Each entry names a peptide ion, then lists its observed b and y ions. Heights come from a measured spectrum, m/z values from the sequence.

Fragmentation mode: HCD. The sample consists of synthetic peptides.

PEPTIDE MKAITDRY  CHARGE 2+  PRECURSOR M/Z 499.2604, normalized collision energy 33
182.081: 90 y1+; 260.143: 100 b2+;
331.180: 80 b3+; 338.182: 100 y2+;
433.740: 140 y7++; 453.209: 20 y3+;
554.257: 190 y4+; 667.341: 270 y5+;
738.378: 999 y6+; 866.473: 100 y7+

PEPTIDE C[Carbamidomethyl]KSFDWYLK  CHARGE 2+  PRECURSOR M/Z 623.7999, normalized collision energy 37
147.113: 999 y1+; 260.197: 689 y2+;
289.133: 460 b2+; 376.165: 220 b3+;
412.673: 20 b6++; 423.260: 549 y3+;
523.233: 100 b4+; 543.785: 40 y8++;
609.340: 480 y4+; 638.260: 280 b5+;
724.366: 180 y5+; 824.340: 230 b6+;
871.435: 190 y6+; 958.467: 799 y7+;
987.403: 100 b7+; 1086.562: 100 y8+

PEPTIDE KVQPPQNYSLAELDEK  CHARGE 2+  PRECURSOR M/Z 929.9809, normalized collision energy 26
147.113: 110 y1+; 228.171: 10 b2+;
276.155: 390 y2+; 356.229: 999 b3+;
391.182: 180 y3+; 453.282: 30 b4+;
504.266: 210 y4+; 613.830: 50 b11++;
633.309: 90 y5+; 703.844: 60 y12++;
704.346: 190 y6+; 752.370: 779 y13++;
792.407: 50 b14++; 816.399: 140 y14++;
817.430: 100 y7+; 856.928: 80 b15++;
865.933: 30 y15++; 904.462: 150 y8+;
955.500: 60 b8+; 1042.532: 20 b9+;
1067.526: 70 y9+; 1155.616: 60 b10+;
1181.568: 50 y10+; 1226.653: 80 b11+;
1355.695: 90 b12+; 1406.680: 120 y12+;
1468.779: 20 b13+; 1503.733: 589 y13+;
1583.806: 110 b14+

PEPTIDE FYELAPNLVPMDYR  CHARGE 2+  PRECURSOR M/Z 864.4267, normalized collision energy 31
175.119: 50 y1+; 311.139: 230 b2+;
338.182: 400 y2+; 440.182: 250 b3+;
504.253: 50 y8++; 552.779: 20 y9++;
553.266: 60 b4+; 624.303: 30 b5+;
681.302: 390 y5+; 780.371: 80 y6+;
893.455: 40 y7+; 1007.498: 30 y8+;
1104.551: 999 y9+; 1175.588: 190 y10+;
1288.672: 70 y11+; 1417.714: 40 y12+

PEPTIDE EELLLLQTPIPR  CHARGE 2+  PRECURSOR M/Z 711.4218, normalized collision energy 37
175.119: 60 y1+; 259.092: 749 b2+;
272.172: 260 y2+; 372.177: 480 b3+;
385.256: 20 y3+; 469.295: 30 y8++;
482.309: 340 y4+; 485.261: 150 b4+;
583.356: 320 y5+; 598.345: 40 b5+;
711.415: 669 y6+; 824.499: 999 y7+;
937.583: 889 y8+; 1050.667: 360 y9+;
1163.751: 120 y10+